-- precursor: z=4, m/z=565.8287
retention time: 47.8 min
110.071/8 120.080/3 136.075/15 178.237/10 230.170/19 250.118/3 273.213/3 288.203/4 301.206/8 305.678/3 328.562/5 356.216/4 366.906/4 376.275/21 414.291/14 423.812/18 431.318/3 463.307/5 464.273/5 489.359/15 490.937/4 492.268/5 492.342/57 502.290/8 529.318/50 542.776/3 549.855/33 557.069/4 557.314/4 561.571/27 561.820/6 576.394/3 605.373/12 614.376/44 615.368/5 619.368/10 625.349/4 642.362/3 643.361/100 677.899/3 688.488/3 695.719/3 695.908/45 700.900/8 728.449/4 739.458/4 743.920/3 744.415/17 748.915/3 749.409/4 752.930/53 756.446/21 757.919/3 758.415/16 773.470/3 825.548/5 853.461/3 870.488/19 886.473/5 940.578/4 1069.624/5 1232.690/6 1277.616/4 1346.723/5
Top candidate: [TMT6plex]-AIDNINYEDHK[TMT6plex]LK[TMT6plex] (99%)
Modified residues: a TMT 6/10/11-plex tag on the N-terminus, a TMT 6/10/11-plex tag on K11 and a TMT 6/10/11-plex tag on K13
Theoretical neutral mass: 2259.2832 Da
Mass error: +1.1 ppm
Cleavages seen: 12 of 12
Observed mass: 2259.286 Da
Order not fixed by the main ion series: none
Ions assigned: 110.071 (imm. H) | 136.075 (imm. Y) | 230.170 (tag ion) | 273.213 (a1) | 301.206 (b1) | 328.562 (y4 3+) | 366.906 (y5 3+) | 376.275 (y1) | 414.291 (b2) | 423.812 (y3 2+) | 464.273 (y7 3+) | 489.359 (y2) | 492.342 (y4 2+) | 502.290 (y8 3+) | 529.318 (b3) | 549.855 (y5 2+) | 561.571 (p-NH3 4+) | 561.820 (p-NH3 4+ isotope) | 605.373 (y6-H2O 2+) | 614.376 (y6 2+) | 615.368 (a4) | 625.349 (b4-H2O) | 643.361 (b4) | 695.908 (y7 2+) | 728.449 (a5) | 743.920 (y8-H2O 2+) | 744.415 (y8-NH3 2+) | 752.930 (y8 2+) | 756.446 (b5) | 853.461 (b6-NH3) | 870.488 (b6) | 886.473 (b11 2+) | 1277.616 (b9)

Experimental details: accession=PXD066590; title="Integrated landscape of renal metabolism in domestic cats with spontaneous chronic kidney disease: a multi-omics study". The biological source of the sample is Felis catus. Recorded for this sample: material: kidney medulla. The protein sample was treated with trypsin for digestion. Acquisition was done on Orbitrap Fusion Lumos.